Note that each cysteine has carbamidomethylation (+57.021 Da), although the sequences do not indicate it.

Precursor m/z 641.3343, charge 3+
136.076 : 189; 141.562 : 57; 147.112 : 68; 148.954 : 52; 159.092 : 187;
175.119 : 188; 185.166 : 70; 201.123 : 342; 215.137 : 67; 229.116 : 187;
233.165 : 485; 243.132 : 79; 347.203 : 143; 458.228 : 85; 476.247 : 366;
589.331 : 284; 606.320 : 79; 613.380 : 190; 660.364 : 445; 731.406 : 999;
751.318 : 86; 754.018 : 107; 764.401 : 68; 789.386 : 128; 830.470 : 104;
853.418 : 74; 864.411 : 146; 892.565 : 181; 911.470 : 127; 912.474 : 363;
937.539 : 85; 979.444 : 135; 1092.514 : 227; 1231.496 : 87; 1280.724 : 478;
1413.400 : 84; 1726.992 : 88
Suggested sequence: EVTGAKYDDLVAAIETAR
Match confidence: 0.99
Other contenders: none in contention
Mods: none | Formula: C83H136N22O30 | Calculated mass: 1920.9793 Da | Mass error: +0.9 ppm | Share of listed intensity explained: 56% | Precursor neutral mass: 1920.981 Da | Residues the ladder does not order: E1-V2, T3-A5, K6-D8, T16-A17
Peak assignments:
  136.076 immonium Y
  175.119 y1+
  201.123 a2+
  215.137 internal IE-CO
  229.116 b2+
  243.132 internal IE
  347.203 y3+
  458.228 b5+
  476.247 y4+
  589.331 y5+
  660.364 y6+
  731.406 y7+
  830.470 y8+
  864.411 b8+
  979.444 b9+
  1092.514 b10+

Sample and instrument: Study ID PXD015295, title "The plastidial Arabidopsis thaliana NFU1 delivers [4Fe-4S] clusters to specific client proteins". The sample is from Arabidopsis thaliana. Sample details: material: seedlings; time: 14 days; extract: anti-GFP co-immunoprecipitate. The peptides result from digestion with trypsin. These spectra were measured on Q Exactive. Where isotope peaks gave a fragment's charge, it was converted to its singly charged m/z.